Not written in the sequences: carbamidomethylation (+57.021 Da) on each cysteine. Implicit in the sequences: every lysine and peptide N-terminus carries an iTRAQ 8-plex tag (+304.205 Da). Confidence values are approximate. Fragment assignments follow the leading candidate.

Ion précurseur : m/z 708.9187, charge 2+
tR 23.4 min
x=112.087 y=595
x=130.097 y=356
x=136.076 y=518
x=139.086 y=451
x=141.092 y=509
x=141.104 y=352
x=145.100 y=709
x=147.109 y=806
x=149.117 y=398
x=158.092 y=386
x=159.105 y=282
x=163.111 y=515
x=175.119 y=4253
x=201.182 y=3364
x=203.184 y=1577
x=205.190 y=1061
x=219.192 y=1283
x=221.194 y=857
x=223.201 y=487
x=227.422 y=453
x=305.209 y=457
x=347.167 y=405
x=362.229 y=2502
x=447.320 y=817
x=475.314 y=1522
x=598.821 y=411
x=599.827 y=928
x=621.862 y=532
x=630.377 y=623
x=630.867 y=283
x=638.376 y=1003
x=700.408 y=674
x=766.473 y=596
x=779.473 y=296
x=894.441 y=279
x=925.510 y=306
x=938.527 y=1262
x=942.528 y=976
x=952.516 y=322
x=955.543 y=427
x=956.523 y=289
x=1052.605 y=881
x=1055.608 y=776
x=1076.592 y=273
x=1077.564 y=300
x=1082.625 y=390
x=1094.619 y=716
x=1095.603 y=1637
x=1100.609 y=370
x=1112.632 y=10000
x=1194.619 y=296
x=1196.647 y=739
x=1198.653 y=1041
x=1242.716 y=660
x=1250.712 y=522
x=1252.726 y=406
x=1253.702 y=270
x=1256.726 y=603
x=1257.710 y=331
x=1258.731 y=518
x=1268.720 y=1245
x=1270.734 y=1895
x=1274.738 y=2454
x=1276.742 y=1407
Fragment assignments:
175.119  y1
347.167  y3
779.473  y4
942.528  y5
1055.608  y6
362.229  b1
475.314  b2
638.376  b3
1242.716  b6
621.862  b6^2+
158.092  y1-NH3
925.510  y5-NH3
447.320  a2
700.408  precursor-NH3^2+
766.473  internal IYKG
112.087  Imm-R-NH3
136.076  Imm-Y
305.209  cleaved tag
Matches:
1) GIYKGDR [95%]
Modifications: only the fixed ones
Formula: C49[13C]14H105N17[15N]2O17
Monoisotopic mass: 1415.8346 Da
Mass error: -8.3 ppm
Explained intensity: 28%
From protein: Transmembrane p24 trafficking protein 2 (TMED2, A0A8C2QZJ7)
Location: 68-74
Measured neutral mass: 1415.823 Da

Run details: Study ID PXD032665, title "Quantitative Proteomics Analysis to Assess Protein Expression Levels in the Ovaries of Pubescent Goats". The biological material was derived from Capra hircus. The proteins had been digested by trypsin. The instrument used was Q Exactive HF.